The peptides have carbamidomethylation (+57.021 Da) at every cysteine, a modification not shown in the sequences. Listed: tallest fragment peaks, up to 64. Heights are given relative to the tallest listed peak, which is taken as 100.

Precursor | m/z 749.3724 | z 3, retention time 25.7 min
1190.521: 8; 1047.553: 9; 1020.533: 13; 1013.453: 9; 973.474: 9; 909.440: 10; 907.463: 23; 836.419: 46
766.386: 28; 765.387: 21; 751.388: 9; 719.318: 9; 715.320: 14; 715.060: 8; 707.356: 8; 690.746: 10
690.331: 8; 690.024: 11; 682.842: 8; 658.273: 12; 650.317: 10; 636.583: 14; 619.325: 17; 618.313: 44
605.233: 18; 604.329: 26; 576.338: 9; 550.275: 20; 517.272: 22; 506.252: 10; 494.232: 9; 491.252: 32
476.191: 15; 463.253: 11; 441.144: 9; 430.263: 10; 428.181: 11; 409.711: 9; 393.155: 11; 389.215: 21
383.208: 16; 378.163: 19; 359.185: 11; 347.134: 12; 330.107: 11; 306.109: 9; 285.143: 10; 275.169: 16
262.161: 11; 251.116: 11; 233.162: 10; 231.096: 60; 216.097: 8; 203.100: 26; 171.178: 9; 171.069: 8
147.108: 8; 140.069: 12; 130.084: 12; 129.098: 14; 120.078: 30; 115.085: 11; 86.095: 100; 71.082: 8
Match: TEFLIFMNTELAAFTQNQK, near certain, 99%
Modified residues: none
Molecular formula: C102H156N24O31S
Monoisotopic mass: 2245.1089 Da
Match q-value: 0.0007
From protein: Protein S100-A11 (S100A11, P31950)
Location: 35-53
Protein's organism: Sus scrofa
Peak labels:
1190.521: 8 (?); 1047.553: 9 (?); 1020.533: 13 (y9); 1013.453: 9 (?); 973.474: 9 (?); 909.440: 10 (?); 907.463: 23 (y8); 836.419: 46 (y7)
766.386: 28 (?); 765.387: 21 (y6); 751.388: 9 (b6); 719.318: 9 (?); 715.320: 14 (?); 715.060: 8 (?); 707.356: 8 (?); 690.746: 10 (?)
690.331: 8 (?); 690.024: 11 (?); 682.842: 8 (y12++); 658.273: 12 (?); 650.317: 10 (?); 636.583: 14 (?); 619.325: 17 (?); 618.313: 44 (y5)
605.233: 18 (?); 604.329: 26 (b5); 576.338: 9 (a5); 550.275: 20 (?); 517.272: 22 (y4); 506.252: 10 (?); 494.232: 9 (?); 491.252: 32 (b4)
476.191: 15 (?); 463.253: 11 (a4); 441.144: 9 (?); 430.263: 10 (?); 428.181: 11 (?); 409.711: 9 (y7-H2O++); 393.155: 11 (int(FMN)); 389.215: 21 (y3)
383.208: 16 (?); 378.163: 19 (b3); 359.185: 11 (?); 347.134: 12 (int(MNT)); 330.107: 11 (?); 306.109: 9 (?); 285.143: 10 (?); 275.169: 16 (y2)
262.161: 11 (?); 251.116: 11 (?); 233.162: 10 (?); 231.096: 60 (b2); 216.097: 8 (int(NT)); 203.100: 26 (a2); 171.178: 9 (?); 171.069: 8 (?)
147.108: 8 (?); 140.069: 12 (?); 130.084: 12 (y1-NH3); 129.098: 14 (?); 120.078: 30 (imm(F)); 115.085: 11 (?); 86.095: 100 (imm(L/I)); 71.082: 8 (?)

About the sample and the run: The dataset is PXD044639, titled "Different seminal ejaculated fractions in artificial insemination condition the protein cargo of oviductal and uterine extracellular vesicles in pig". The sample was obtained from Sus scrofa domesticus. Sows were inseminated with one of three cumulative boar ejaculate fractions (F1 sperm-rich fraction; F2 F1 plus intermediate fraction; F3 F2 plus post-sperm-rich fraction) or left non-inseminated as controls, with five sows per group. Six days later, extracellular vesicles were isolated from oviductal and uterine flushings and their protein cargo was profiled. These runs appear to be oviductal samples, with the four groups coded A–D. The sample: strain: Large White x Landrace crossbred sows; time: day 6 after onset of estrus or insemination; method: Agilent 6550 Q-TOF, reversed-phase C18, positive ESI, auto MS/MS. enzyme=trypsin. Fragmentation by CID.